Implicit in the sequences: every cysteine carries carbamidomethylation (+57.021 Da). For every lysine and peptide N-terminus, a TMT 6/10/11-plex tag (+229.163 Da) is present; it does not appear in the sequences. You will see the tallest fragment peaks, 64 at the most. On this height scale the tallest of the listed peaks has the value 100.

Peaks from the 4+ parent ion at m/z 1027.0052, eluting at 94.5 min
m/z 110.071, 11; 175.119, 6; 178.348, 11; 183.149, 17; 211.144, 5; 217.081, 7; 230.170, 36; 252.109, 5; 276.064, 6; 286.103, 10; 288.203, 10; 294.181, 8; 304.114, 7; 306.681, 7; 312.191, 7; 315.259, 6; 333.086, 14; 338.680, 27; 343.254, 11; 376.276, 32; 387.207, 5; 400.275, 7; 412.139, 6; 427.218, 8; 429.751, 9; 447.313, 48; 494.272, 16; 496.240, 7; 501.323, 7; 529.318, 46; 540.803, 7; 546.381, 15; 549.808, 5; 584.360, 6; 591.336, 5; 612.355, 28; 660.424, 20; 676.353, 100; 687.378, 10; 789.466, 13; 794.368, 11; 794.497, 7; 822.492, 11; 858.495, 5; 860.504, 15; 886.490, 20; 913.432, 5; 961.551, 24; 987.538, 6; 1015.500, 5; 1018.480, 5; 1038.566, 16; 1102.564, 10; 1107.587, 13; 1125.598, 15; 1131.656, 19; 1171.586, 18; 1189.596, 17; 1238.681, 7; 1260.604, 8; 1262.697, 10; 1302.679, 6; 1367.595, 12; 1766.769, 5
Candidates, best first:
- IGEM[Oxidation]PLTDSILCDGLTDAFHNCHMGITAENVAK | 0.99
Mods: oxidation on M4 | Calculated mass: 4103.9830 Da | Cleavages seen: 18 of 32 | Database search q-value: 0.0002 | Measured neutral mass: 4103.992 Da | Order not fixed by the main ion series: P5-L6, L11-H23, G25-I26
Matched peaks: imm(H) (110.071) | PL-CO internal (183.149) | PL internal (211.144) | TD internal (217.081) | tag ion (230.170) | HN internal (252.109) | CD internal (276.064) | TDS-H2O internal (286.103) | PLT-H2O internal (294.181) | TDS internal (304.114) | PLT internal (312.191) | a1+ (315.259) | CDG internal (333.086) | b1+ (343.254) | y1+ (376.276) | ILC internal (387.207) | b2+ (400.275) | HNC internal (412.139) | PLTD internal (427.218) | y2+ (447.313) | a3+ (501.323) | b3+ (529.318) | y3+ (546.381) | b4-CH4SO+ (612.355) | y4+ (660.424) | b4+ (676.353) | y5+ (789.466) | b6-CH4SO+ (822.492) | a6+ (858.495) | y6+ (860.504) | b6+ (886.490) | y7+ (961.551) | b7+ (987.538) | b8-CH4SO+ (1038.566) | b8+ (1102.564) | b9-CH4SO+ (1125.598) | y9+ (1131.656) | b9-H2O+ (1171.586) | b9+ (1189.596) | b10-CH4SO+ (1238.681) | y10+ (1262.697) | b10+ (1302.679)

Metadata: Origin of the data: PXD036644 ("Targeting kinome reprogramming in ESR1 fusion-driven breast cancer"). Species in the dataset: Homo sapiens and Mus musculus. Cryo-pulverized tumors lysed in 8M urea, LysC/trypsin digested, TMT11 labelled, high-pH RP fractionated (96 to 25 fractions); Fe-NTA phosphopeptide enrichment; Easy-nLC 1200 with Orbitrap Fusion Lumos, HCD. Experimental condition: material: patient-derived xenograft tumor; clinical group: ER-positive breast cancer; fraction: 05. The digesting enzyme was trypsin. Tandem mass spectra were obtained by HCD.